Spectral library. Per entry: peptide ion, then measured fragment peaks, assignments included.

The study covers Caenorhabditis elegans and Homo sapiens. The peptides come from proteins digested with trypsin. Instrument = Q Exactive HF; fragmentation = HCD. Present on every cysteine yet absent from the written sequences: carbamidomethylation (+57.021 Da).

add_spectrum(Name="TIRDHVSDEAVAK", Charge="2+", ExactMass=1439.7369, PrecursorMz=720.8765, mz=np.array([101.072,102.056,110.072,116.082,129.103,130.087,136.076,143.082,147.113,155.082,159.077,159.100,171.112,173.093,173.129,175.120,183.149,185.092,187.144,200.140,201.088,201.124,204.135,213.087,216.098,218.150,228.135,240.135,258.143,260.195,265.154,294.111,317.219,355.234,357.249,361.701,371.239,388.255,453.725,462.731,486.267,513.254,517.296,527.253,548.771,553.762,562.771,586.318,598.305,612.303,623.325,632.329,674.323,677.339,689.350,703.315,924.457,1053.494,1124.539,1195.597,1223.617,1224.601,1266.631,1294.635]), intensity=np.array([0.05,0.05,0.11,0.07,0.55,0.26,0.17,0.04,0.55,0.04,0.05,0.05,0.05,0.05,0.06,0.13,0.04,0.07,0.09,0.13,0.05,0.11,0.06,0.05,0.05,0.65,0.09,0.04,0.05,0.04,0.04,0.05,0.15,0.05,0.05,0.07,0.05,0.09,0.05,0.35,0.12,0.16,0.08,0.84,0.07,0.09,1.00,0.05,0.06,0.12,0.09,0.11,0.05,0.05,0.04,0.17,0.17,0.11,0.19,0.16,0.12,0.07,0.05,0.08]), ion=["","imm E","imm H","","y1-H2O","y1-NH3","","","y1","","","","AV internal","EA-CO internal","","","","","a2","y2-H2O","EA internal","y2-NH3","","","","y2","","","","","","","y3","","","b6++","b3","y4","b8-H2O++","b8++","b4","","y5","b9++","","b10-H2O++","b10++","","","b11++","b5","y6","","","","","b8","b9","b10","","b11","","","b12"])
How sure: 0.99

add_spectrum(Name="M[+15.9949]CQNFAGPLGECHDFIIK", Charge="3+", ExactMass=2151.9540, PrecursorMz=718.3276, mz=np.array([155.081,165.069,175.120,183.150,197.165,199.181,201.123,211.145,212.103,225.160,233.165,234.124,244.075,260.197,261.159,262.117,276.113,288.113,308.073,317.220,324.228,436.135,437.313,519.288,520.349,527.271,550.167,561.247,566.355,599.188,632.310,635.375,664.842,681.014,693.349,697.239,712.698,728.869,746.258,768.422,772.432,794.380,816.426,825.301,858.899,859.379,866.357,915.450,916.487,932.475,947.450,963.502,971.978,972.461,988.539,989.499,1027.514,1053.545,1059.567,1118.534,1231.599,1328.640,1385.703,1386.681]), intensity=np.array([0.18,0.61,0.17,0.92,0.28,0.18,0.16,1.00,0.20,0.16,0.30,0.14,0.12,0.48,0.36,0.18,0.16,0.40,0.44,0.33,0.81,0.21,0.23,0.16,0.12,0.13,0.17,0.11,0.23,0.15,0.14,0.13,0.30,0.20,0.60,0.18,0.19,0.16,0.13,0.30,0.13,0.24,0.15,0.17,0.25,0.30,0.12,0.38,0.25,0.20,0.14,0.13,0.13,0.20,0.15,0.28,0.14,0.21,0.12,0.58,0.12,0.12,0.21,0.16]), ion=["","","","","","","","","","","","","b2-CH4SO","y2","","","","","b2","","","b3","","","y4","","b4","","","","","y5","y11++","","y12++","b5","","y13++","","","y6","","","b7","","","","y7-NH3","","y7","","","","","","","","","","y9","y10","","y12",""])
How sure: 0.99